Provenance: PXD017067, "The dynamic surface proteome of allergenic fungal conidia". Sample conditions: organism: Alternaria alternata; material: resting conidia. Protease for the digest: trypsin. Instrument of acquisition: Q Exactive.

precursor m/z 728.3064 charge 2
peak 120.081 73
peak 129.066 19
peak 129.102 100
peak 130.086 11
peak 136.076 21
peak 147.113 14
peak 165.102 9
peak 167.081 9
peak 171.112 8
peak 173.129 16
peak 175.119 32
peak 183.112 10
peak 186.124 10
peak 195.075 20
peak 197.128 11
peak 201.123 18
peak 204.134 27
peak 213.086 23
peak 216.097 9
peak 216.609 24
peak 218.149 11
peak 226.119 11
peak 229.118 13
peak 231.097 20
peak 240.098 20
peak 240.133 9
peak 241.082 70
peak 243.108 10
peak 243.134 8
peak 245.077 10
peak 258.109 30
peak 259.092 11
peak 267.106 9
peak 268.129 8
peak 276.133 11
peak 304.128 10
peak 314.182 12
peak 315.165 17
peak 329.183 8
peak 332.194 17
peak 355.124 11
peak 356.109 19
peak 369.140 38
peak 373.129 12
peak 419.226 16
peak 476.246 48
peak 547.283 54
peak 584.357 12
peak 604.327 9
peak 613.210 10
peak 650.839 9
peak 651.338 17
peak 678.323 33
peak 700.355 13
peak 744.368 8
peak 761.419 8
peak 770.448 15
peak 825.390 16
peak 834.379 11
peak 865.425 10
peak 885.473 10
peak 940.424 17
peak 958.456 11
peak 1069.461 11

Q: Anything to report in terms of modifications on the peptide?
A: No, there is none to report.

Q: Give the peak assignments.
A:
m/z 147.113: y1 +K
m/z 204.134: y2 +G
m/z 332.194: y3 +Q
m/z 419.226: y4 +S
m/z 476.246: y5 +G
m/z 547.283: y6 +A
m/z 678.323: y7 +M
m/z 825.390: y8 +F
m/z 940.424: y9 +D
m/z 1069.461: y10 +E
m/z 259.092: b2 +EE
m/z 129.102: y1-H2O
m/z 130.086: y1-NH3
m/z 186.124: y2-H2O
m/z 314.182: y3-H2O
m/z 315.165: y3-NH3
m/z 241.082: b2-H2O
m/z 369.140: b3-H2O
m/z 613.210: b5-H2O
m/z 231.097: a2
m/z 129.066: internal-AG
m/z 216.097: internal-SQ
m/z 240.098: internal-EQ-H2O
m/z 245.077: internal-ED
m/z 258.109: internal-EQ
m/z 120.081: imm. F

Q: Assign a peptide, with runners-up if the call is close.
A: EEQEDFMAGSQGK
P(correct): 99%
Could also be: none in contention

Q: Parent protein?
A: Hyaluronan/mRNA-binding protein domain-containing protein (AA0117_g3783, A0A177DUY8, Alternaria alternata), residues 221 to 233.

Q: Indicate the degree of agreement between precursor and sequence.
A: Error in ppm: -0.1 (calculated m/z 728.3065).

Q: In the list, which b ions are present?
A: b2.